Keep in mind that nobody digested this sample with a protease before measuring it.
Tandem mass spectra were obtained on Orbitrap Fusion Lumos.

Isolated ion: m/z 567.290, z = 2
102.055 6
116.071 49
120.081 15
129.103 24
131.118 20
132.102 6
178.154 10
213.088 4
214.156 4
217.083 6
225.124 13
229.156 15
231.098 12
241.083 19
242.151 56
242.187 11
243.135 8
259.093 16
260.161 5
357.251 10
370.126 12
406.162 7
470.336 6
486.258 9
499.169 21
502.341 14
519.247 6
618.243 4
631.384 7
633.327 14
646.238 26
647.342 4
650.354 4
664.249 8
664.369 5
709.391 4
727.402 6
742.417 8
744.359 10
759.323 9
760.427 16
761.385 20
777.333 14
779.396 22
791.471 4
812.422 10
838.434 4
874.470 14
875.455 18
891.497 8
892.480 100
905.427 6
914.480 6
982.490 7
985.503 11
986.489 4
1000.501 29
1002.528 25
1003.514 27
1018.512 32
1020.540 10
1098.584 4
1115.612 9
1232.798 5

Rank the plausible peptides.
1. EEEEFLKLP, 0.99

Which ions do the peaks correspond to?
102.055 (a1); 116.071 (y1); 120.081 (immonium F); 229.156 (y2); 231.098 (a2); 241.083 (b2-H2O); 259.093 (b2); 357.251 (y3); 370.126 (b3-H2O); 406.162 (int. EEF); 470.336 (y4); 499.169 (b4-H2O); 502.341 (int. FLKL); 519.247 (int. EEFL); 646.238 (b5-H2O); 664.249 (b5); 759.323 (b6-H2O); 777.333 (b6); 905.427 (b7); 1000.501 (b8-H2O); 1018.512 (b8)
Probable co-eluting peptide: LQLDKEFQL/2 at m/z 567.31, with 132.102 (y1); 242.151 (b2); 260.161 (y2); 664.369 (y5); 727.402 (b6); 779.396 (y6); 874.470 (b7); 892.480 (y7); 1002.528 (b8); 1020.540 (y8)